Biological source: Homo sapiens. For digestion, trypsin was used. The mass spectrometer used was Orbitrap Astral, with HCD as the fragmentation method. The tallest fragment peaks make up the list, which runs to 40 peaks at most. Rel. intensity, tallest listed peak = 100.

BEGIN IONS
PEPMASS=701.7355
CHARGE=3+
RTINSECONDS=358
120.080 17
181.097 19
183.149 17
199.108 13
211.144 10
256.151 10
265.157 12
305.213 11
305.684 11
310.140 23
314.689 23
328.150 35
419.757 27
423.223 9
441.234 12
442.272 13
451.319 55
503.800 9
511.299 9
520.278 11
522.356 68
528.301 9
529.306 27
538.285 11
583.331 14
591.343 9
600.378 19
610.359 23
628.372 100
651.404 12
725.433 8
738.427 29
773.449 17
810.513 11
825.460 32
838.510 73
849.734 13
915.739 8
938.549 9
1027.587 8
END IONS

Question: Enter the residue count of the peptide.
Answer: The peptide has 14 residues.

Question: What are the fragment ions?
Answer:
181.097 → internal PT-H2O
183.149 → internal PL-CO
199.108 → internal PT
211.144 → internal PL
256.151 → b2-H2O++
265.157 → b2++
305.213 → whole tag
305.684 → b3-H2O++
310.140 → internal PTE-H2O
314.689 → b3++
328.150 → internal PTE
419.757 → b5++
441.234 → internal LPTE
442.272 → b1
451.319 → y1
511.299 → b2-H2O
522.356 → y2
529.306 → b2
538.285 → internal PLPTE
583.331 → b8++
600.378 → a3
610.359 → b3-H2O
628.372 → b3
651.404 → y3
725.433 → b4
738.427 → y4
810.513 → a5
825.460 → y5
838.510 → b5
938.549 → y6

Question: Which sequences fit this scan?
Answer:
1. [TMTpro]-HSVPLPTELSSEAK[TMTpro]	99%

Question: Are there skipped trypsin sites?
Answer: No site was missed.